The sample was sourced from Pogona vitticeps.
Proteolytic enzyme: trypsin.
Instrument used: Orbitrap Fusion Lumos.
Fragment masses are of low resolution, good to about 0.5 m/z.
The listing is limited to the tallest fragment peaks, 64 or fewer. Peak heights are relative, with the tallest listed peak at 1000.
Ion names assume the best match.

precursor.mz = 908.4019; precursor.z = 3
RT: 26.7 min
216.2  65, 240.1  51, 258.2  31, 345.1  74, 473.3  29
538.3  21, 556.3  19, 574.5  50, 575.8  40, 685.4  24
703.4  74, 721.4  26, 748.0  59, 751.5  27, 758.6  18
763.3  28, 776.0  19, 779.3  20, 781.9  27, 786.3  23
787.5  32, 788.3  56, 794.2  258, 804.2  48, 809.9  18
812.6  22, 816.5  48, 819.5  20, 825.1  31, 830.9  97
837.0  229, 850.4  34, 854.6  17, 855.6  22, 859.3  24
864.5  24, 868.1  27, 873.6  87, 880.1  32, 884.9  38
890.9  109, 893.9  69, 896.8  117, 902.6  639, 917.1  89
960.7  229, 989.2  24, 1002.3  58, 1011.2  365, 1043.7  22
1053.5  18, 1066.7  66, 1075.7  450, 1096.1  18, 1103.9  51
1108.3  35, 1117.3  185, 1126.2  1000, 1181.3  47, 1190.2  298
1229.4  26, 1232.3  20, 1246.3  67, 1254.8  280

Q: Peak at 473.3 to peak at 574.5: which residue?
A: The observed gap, 101.2, agrees with the residue mass of threonine (T), 101.0.

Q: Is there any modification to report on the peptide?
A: Yes, modified as follows: carbamidomethylation on C21.

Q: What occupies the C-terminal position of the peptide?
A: Arginine (R)

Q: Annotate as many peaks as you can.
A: 216.2 -> b2 | 258.2 -> y2-H2O | 473.3 -> b4 | 574.5 -> b5 | 575.8 -> y10++ | 685.4 -> b6-H2O | 721.4 -> y6 | 748.0 -> y13++ | 794.2 -> y21+++ | 816.5 -> y14++ | 830.9 -> b15++ | 837.0 -> y22+++ | 859.3 -> b16++ | 873.6 -> y15++ | 902.6 -> precursor-H2O+++ | 917.1 -> y16++ | 960.7 -> y17++ | 1011.2 -> y18++ | 1075.7 -> y19++ | 1117.3 -> y20-H2O++ | 1126.2 -> y20++ | 1190.2 -> y21++ | 1229.4 -> b11 | 1254.8 -> y22++

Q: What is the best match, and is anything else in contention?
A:
* SQEKTETSSNHSQESGRETPC(+57.02)STR 0.99

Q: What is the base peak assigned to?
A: m/z 1126.2 is assigned as y20++, that is, the last 20 residues (TETSSNHSQESGRETPCSTR), charge 2+.

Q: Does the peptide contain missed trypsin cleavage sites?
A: It contains 2, located after K4 and R17.